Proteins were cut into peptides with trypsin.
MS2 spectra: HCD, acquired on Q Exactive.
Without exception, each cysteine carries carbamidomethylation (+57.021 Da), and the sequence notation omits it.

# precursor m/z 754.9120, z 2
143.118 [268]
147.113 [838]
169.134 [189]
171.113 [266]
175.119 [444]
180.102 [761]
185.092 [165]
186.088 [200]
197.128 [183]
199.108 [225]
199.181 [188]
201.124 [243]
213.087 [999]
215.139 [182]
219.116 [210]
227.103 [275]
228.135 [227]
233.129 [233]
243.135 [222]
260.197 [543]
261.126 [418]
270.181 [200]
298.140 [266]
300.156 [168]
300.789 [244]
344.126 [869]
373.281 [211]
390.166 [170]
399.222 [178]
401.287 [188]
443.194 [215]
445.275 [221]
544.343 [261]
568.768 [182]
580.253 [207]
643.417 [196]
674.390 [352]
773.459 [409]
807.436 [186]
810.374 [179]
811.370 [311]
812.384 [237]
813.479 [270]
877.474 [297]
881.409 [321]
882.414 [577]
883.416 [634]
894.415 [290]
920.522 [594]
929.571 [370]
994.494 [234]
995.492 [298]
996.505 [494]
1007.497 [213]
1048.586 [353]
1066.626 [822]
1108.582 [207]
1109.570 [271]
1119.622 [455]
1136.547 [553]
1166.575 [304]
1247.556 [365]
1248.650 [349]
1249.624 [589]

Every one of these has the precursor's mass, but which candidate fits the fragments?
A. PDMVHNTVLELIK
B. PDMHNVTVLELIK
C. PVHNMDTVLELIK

Option A.

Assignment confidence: firm, 99%
Matched peaks:
147.113,y1
185.092,a2
213.087,b2
260.197,y2
344.126,b3
373.281,y3
443.194,b4
568.768,b10^2
580.253,b5
894.415,b8
929.571,y8
1007.497,b9
1066.626,y9
1136.547,b10
1249.624,b11